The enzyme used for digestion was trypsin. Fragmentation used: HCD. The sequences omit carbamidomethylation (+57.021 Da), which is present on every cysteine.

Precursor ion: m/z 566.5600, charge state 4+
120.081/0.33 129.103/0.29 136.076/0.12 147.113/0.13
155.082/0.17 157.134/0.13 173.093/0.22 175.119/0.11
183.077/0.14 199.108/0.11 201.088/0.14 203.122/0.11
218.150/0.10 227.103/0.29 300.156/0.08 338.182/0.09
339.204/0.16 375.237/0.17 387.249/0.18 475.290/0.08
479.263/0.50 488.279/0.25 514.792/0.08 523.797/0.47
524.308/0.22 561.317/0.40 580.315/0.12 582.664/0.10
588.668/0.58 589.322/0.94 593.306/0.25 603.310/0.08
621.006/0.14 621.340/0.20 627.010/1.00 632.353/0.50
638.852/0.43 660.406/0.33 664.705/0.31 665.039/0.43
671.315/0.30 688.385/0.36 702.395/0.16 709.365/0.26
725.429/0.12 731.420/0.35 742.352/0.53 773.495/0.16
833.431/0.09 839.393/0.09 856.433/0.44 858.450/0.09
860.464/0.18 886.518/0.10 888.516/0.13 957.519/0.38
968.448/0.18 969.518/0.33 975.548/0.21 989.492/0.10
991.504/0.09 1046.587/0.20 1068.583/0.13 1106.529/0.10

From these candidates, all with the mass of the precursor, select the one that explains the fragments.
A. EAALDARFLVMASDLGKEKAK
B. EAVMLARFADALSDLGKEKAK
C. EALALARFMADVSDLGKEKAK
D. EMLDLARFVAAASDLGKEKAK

Answer A: EAALDARFLVMASDLGKEKAK. b and y ion matches: 18 for A, 13 for B, 14 for C and 11 for D.

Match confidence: 99%
Peak annotations:
y17 3+	627.010
y11 2+	589.322
y16 3+	588.668
y10 2+	523.797
b8-H2O	856.433
y12 2+	638.852
y18 3+ isotope	665.039
y19 3+	688.385
b9-H2O	969.518
y6	660.406
imm. F	120.081
y18 3+	664.705
y1-H2O	129.103
b7-H2O	709.365
y9 2+	488.279
a2	173.093
y9	975.548
y10	1046.587
y7 2+	387.249
y7	773.495
b2-H2O	183.077
b2	201.088
y8	888.516
y1	147.113
b10-H2O	1068.583
y11-H2O 2+	580.315
y2	218.150
y10-H2O 2+	514.792
internal-ALD	300.156
y4	475.290